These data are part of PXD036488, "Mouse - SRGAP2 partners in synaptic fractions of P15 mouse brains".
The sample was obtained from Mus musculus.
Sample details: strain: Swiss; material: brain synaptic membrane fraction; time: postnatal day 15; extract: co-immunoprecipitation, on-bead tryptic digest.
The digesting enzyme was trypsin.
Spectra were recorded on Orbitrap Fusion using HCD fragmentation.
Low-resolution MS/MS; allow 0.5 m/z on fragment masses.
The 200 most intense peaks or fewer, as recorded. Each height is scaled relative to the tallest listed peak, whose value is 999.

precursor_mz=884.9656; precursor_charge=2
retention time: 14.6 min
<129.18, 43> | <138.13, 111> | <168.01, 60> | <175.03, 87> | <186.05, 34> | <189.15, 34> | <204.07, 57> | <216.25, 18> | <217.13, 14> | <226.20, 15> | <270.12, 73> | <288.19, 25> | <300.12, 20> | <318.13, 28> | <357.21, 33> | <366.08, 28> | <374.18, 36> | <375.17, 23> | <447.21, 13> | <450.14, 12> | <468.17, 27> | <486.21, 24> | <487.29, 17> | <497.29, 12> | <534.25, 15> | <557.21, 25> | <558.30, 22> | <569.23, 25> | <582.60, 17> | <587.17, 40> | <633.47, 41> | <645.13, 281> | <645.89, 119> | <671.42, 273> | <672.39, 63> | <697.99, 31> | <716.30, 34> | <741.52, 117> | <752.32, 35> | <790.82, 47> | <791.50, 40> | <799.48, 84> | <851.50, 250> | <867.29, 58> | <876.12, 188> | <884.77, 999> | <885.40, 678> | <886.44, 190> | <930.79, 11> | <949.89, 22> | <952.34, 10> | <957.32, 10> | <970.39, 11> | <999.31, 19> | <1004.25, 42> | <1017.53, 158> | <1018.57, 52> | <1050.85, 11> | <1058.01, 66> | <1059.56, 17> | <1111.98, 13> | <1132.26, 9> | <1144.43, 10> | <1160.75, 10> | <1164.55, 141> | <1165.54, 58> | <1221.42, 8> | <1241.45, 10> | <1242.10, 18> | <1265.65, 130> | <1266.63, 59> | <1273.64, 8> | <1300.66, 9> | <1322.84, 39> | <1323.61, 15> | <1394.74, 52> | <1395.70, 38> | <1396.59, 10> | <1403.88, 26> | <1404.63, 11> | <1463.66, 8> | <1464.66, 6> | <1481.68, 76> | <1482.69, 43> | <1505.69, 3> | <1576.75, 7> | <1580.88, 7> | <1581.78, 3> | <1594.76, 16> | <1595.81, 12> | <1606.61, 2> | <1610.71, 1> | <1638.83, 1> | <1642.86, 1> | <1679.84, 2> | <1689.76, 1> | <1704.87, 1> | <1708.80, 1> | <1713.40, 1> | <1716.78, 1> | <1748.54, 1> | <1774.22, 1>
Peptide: STVSETFMSKPSIAKR (firm, 99%)
Mods: none; Formula: C76H129N21O25S; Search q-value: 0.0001; Source protein: SLIT-ROBO Rho GTPase-activating protein 2 (Srgap2, Q91Z67); Species: Mus musculus; Observed mass: 1767.917 Da; Residues whose order the peaks leave open: S1-T2, M8-S9, P11-S12, A14-K15
Annotation: 175.03 = y1; 189.15 = b2; 270.12 = b3-H2O; 288.19 = b3; 374.18 = y3; 375.17 = b4; 486.21 = b5-H2O; 487.29 = y4; 557.21 = y5-NH3; 587.17 = b6-H2O; 633.47 = y11++; 671.42 = y6; 672.39 = y6 iso1; 697.99 = y12++; 741.52 = y13++; 752.32 = b7; 790.82 = y14++; 799.48 = y7; 876.12 = prec-H2O++; 952.34 = b9-H2O; 970.39 = b9; 1017.53 = y9; 1018.57 = y9 iso1; 1164.55 = y10; 1165.54 = y10 iso1; 1265.65 = y11; 1266.63 = y11 iso1; 1394.74 = y12; 1463.66 = y13-H2O; 1481.68 = y13; 1482.69 = y13 iso1; 1576.75 = b15-H2O; 1580.88 = y14; 1581.78 = y14 iso1; 1594.76 = b15; 1595.81 = b15 iso1